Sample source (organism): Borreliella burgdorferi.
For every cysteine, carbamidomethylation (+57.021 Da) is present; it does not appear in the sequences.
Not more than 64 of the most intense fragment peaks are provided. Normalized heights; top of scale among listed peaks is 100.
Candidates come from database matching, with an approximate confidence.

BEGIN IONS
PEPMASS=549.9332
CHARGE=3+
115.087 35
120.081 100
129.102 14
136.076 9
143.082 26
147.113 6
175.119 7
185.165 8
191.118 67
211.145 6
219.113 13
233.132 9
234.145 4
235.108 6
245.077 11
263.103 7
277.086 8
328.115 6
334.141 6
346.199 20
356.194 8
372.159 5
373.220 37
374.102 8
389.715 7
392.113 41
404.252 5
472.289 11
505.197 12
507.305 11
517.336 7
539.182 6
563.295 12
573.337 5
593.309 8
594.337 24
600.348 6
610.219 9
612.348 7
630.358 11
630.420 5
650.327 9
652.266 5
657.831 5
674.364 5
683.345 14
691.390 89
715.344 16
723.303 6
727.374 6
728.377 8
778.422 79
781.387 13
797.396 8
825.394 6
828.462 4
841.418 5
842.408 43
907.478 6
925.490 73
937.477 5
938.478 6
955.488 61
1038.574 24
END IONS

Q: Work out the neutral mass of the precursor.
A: With 1.00728 as the proton mass, (m/z − 1.00728) × 3 = 1646.778 Da.

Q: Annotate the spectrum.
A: {"y_1": 147.113, "y_4": 507.305, "y_5": 594.337, "y_6": 691.390, "y_6 2+": 346.199, "y_7": 778.422, "y_7 2+": 389.715, "y_8": 925.490, "y_9": 1038.574, "y_10 2+": 593.309, "y_11 2+": 657.831, "y_12 2+": 715.344, "b_2": 219.113, "b_3": 334.141, "b_5": 610.219, "b_6": 723.303, "y_1-H2O": 129.102, "y_6-NH3": 674.364, "y_8-H2O": 907.478, "y_12-CH4SO 2+": 683.345, "a_2": 191.118, "int. FS": 235.108, "int. DE": 245.077, "int. FD": 263.103, "int. EM[Oxidation]": 277.086, "int. DEM[Oxidation]-H2O": 374.102, "int. DEM[Oxidation]": 392.113, "int. DEM[Oxidation]I": 505.197, "int. FDEM[Oxidation]": 539.182, "imm(F)": 120.081}

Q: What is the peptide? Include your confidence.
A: AFDEM[Oxidation]IFSPSGFRK
Assignment confidence: confident, 99%
Not ruled out: n/a

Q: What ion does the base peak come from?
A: For m/z 120.081, the assignment is imm(F): the immonium ion of phenylalanine.

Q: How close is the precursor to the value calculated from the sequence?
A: Theoretical m/z 549.9327; mass error +0.9 ppm.

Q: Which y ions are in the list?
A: y1, y4, y5, y6, y7, y8, y9, y10, y11 and y12.

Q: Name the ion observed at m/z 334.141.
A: The signal at m/z 334.141 corresponds to b_3, namely the first 3 residues (AFD), charge 1+.